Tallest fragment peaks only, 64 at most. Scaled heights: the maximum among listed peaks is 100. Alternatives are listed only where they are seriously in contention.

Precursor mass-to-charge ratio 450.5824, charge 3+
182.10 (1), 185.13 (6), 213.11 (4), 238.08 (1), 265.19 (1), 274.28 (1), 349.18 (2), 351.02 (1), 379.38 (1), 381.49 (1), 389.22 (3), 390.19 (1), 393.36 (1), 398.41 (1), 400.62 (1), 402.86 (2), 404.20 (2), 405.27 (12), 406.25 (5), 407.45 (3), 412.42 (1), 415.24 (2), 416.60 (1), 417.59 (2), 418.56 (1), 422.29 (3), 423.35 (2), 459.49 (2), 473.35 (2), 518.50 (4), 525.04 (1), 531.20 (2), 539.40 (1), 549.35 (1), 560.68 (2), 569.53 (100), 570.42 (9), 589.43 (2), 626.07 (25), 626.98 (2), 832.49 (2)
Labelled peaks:
y3+ +MVR: 405.27
y4+ +I: 518.50
y10++: 569.53
y11++ +L: 626.07
y11+++: 417.59
b2+ +VL: 213.11
a2+: 185.13
Peptide candidates: {"VLGRYGDAIMVR": 0.99}
Calculated mass: 1348.7285 Da
Error: -2.3 ppm
Cleavages seen: 4 of 11
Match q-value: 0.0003
Protein match: Ornithine carbamoyltransferase (argF, A0A8T5C211)
Location: 90-101
Taxon: Haloferax volcanii

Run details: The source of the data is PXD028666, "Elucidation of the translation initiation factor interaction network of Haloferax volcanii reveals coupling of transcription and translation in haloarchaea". Source species: Haloferax volcanii. The sample: material: cytoplasmic extract, nickel affinity eluate; extract: His6-tag co-affinity isolation, tryptic digest. The digesting enzyme was trypsin. For these measurements the instrument was LTQ Orbitrap Velos and fragmentation was done by CID. Fragments were measured at unit resolution, so match them within 0.5 m/z.